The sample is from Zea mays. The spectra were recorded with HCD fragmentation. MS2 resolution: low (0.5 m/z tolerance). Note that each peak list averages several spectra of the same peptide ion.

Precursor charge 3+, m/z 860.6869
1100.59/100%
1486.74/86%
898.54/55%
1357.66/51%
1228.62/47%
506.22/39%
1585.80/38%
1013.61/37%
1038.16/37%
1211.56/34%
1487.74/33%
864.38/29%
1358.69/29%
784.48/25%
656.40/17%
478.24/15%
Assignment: C[Carbamidomethyl]SEETQEMVEEQSDDQLHTER
ID confidence: 0.90
Calculated monoisotopic mass: 2579.0388 Da | Order taken from the database: C1-E4, T5-E7, D15-R21
Ions assigned:
a(4)+	478.24
b(4)+	506.22
b(13)++ or y(13)-H2O++	784.48
b(7)+	864.38
y(7)+	898.54
y(8)+	1013.61
y(17)++	1038.16
y(9)+	1100.59
y(10)+	1228.62
y(11)+	1357.66
y(11)+ isotope	1358.69
y(12)+	1486.74
y(12)+ isotope	1487.74
y(13)+	1585.80